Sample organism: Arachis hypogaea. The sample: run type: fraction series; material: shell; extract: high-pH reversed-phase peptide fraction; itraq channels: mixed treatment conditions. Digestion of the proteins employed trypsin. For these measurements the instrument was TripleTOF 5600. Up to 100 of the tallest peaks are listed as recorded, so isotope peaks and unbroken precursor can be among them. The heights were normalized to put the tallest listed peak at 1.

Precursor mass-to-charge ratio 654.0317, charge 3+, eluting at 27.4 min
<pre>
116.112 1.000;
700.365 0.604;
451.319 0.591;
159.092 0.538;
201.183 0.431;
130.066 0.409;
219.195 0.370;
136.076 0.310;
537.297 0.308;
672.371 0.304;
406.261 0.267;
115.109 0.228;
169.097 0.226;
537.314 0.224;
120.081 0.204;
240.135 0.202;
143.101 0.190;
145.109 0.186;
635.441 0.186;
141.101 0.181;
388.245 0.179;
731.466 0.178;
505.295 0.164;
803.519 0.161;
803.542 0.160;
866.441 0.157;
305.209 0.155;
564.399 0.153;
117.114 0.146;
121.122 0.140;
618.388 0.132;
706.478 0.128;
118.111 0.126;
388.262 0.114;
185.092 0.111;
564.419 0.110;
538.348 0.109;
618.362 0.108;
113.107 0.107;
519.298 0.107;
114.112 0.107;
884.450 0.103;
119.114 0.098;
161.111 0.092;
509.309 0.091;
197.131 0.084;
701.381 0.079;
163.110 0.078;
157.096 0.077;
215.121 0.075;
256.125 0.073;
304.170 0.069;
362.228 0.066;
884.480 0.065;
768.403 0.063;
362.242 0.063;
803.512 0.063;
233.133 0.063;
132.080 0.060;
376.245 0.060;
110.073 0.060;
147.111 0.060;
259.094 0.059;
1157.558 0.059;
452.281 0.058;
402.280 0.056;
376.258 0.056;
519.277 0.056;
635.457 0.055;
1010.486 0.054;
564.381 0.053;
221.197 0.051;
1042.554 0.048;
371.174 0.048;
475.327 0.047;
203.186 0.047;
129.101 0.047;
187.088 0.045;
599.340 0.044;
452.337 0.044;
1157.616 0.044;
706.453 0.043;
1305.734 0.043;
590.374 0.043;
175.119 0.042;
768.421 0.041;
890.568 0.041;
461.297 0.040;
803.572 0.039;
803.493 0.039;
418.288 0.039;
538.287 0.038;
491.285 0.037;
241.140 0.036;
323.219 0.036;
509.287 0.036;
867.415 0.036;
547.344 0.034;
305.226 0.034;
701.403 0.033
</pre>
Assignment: [iTRAQ8plex]-TMYPSWSPAAIK[iTRAQ8plex], probability 0.99
Molecular formula: C77[13C]14H142N20[15N]2O23S
Share of listed intensity explained: 47%
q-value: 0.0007
Observed mass: 1959.073 Da
Residues whose order the peaks leave open: P4-S5
Ion assignments:
ion	m/z
reporter	113.107
reporter	114.112
reporter	115.109
reporter	116.112
reporter	117.114
reporter	118.111
reporter	119.114
reporter	121.122
immonium Y	136.076
immonium W	159.092
PAA internal	240.135
PAA internal+i	241.140
PSW internal	371.174
b1	406.261
y1	451.319
a2	509.309
b2	537.297
y2	564.399
y3	635.441
a3	672.371
b3	700.365
y4	706.478
b5-H2O	866.441
b5	884.450
y6	890.568
b7	1157.558